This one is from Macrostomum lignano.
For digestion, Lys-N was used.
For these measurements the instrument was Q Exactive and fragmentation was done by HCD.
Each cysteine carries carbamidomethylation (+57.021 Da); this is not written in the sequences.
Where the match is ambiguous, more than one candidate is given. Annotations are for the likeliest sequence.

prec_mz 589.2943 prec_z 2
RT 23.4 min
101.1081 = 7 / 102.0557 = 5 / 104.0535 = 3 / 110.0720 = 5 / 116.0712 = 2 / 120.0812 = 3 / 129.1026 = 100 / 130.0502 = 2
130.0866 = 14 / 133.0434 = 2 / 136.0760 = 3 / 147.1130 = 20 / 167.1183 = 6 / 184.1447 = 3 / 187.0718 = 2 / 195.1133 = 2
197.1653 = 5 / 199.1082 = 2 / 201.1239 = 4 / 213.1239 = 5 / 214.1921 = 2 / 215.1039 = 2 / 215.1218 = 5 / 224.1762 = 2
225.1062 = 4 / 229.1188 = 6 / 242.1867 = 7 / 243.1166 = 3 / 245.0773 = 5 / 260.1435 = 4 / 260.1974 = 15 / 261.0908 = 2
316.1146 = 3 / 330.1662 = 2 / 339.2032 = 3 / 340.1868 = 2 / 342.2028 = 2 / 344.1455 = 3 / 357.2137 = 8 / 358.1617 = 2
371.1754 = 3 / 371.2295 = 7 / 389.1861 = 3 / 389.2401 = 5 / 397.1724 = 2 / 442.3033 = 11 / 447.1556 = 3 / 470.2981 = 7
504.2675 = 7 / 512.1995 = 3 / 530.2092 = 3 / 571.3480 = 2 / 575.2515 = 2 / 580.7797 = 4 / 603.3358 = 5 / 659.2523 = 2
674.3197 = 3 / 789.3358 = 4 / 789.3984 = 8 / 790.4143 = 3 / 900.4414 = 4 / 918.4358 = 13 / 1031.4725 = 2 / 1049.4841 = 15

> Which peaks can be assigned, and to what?
m/z 147.1130: y1
m/z 260.1974: y2
m/z 389.2401: y3
m/z 504.2675: y4
m/z 603.3358: y5
m/z 789.3984: y7
m/z 918.4358: y8
m/z 1049.4841: y9
m/z 260.1435: b2
m/z 389.1861: b3
m/z 575.2515: b5
m/z 674.3197: b6
m/z 1031.4725: b9
m/z 129.1026: y1-H2O
m/z 130.0866: y1-NH3
m/z 242.1867: y2-H2O
m/z 371.2295: y3-H2O
m/z 243.1166: b2-NH3
m/z 371.1754: b3-H2O
m/z 101.1081: a1
m/z 580.7797: parent-NH3^2+
m/z 316.1146: EGE internal
m/z 344.1455: EVD internal
m/z 358.1617: DEL internal
m/z 447.1556: MEGE internal
m/z 102.0557: E immonium
m/z 104.0535: M immonium

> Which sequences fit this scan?
1) KMEGEVDELK, probability 99%

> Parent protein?
Paramyosin (A0A1I8JI03), residues 968 to 977 (not unique: other genes encoding it, 3).